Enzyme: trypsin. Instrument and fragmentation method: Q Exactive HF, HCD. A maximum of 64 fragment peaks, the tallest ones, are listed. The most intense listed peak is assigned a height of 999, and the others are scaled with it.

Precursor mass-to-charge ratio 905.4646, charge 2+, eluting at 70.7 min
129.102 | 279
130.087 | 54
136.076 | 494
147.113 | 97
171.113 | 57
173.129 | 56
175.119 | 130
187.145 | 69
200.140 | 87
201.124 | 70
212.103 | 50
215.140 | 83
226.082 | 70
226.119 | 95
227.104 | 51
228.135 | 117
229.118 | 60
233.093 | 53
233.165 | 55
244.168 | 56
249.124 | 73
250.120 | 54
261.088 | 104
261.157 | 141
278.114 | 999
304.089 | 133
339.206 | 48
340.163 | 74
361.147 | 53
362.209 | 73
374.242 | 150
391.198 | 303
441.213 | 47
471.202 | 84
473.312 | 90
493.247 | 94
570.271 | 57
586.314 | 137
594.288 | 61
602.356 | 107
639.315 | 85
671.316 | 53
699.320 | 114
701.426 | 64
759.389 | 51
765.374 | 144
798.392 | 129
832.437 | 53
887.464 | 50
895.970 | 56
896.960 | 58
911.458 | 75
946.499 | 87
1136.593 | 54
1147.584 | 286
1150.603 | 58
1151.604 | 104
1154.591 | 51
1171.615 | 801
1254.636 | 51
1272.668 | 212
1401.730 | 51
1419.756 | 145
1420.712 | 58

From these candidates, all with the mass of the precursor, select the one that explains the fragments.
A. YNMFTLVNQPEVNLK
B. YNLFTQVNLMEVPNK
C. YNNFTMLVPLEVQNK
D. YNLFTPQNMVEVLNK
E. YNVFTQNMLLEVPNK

D (YNLFTPQNMVEVLNK). Tally of matched b and y ions: 5 for A, 9 for B, 3 for C, 14 for D and 4 for E.

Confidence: confident, 99%
Fragment matches: y1-18 (129.10); y1-17 (130.09); immonium Y (136.08); y1 (147.11); internal-NL-28 (200.14); internal-VE-28 (201.12); internal-PQ (226.12); internal-NL (228.14); internal-VE (229.12); internal-FT (249.12); a2 (250.12); b2-17 (261.09); y2 (261.16); b2 (278.11); internal-PQN (340.16); internal-LFT (362.21); y3 (374.24); b3 (391.20); internal-TPQN (441.21); internal-PQNM (471.20); y4 (473.31); internal-PQNMV (570.27); y10^2 (586.31); y5 (602.36); b5 (639.32); internal-PQNMVE (699.32); y6 (701.43); precursor-17^2 (896.96); y8 (946.50); y10-17 (1154.59); y10 (1171.62); y11-18 (1254.64); y11 (1272.67); y12-18 (1401.73); y12 (1419.76)